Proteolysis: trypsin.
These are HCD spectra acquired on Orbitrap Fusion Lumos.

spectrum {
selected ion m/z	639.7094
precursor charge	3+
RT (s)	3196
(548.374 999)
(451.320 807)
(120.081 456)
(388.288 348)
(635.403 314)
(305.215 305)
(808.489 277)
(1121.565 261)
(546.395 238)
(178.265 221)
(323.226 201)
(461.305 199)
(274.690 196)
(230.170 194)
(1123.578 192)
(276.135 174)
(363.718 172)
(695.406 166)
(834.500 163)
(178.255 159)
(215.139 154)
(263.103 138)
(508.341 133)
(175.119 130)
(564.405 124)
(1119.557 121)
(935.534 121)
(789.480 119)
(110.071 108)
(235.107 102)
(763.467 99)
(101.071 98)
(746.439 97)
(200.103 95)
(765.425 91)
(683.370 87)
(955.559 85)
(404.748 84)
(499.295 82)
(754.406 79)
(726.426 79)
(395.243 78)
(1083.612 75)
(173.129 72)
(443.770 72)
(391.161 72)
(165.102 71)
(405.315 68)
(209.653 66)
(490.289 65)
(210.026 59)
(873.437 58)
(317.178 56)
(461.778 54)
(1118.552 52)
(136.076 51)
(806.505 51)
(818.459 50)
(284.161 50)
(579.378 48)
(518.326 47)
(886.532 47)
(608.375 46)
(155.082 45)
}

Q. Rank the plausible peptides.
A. LK[+304.2071]FDFQAQSPK[+304.2071]
Estimated confidence: almost certain, 99%

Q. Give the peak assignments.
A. {"451.32": "y1", "548.37": "y2", "274.69": "y2^2+", "635.40": "y3", "763.47": "y4", "834.50": "y5", "546.40": "b2", "808.49": "b4", "404.75": "b4^2+", "955.56": "b5", "1083.61": "b6", "746.44": "y4-17", "200.10": "int. QA", "235.11": "int. FD-28", "263.10": "int. FD", "276.14": "int. FQ", "391.16": "int. DFQ", "695.41": "int. K[+304.2071]FD", "101.07": "imm. Q", "120.08": "imm. F", "305.22": "whole tag"}

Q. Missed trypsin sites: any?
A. 1, C-terminal to K2.

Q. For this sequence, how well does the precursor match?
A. +2.4 ppm, based on a calculated m/z of 639.7078.

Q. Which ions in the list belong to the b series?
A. b2, b4, b5 and b6.

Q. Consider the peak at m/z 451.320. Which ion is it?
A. m/z 451.320 corresponds to y1, i.e. the last residue (K), charge 1+.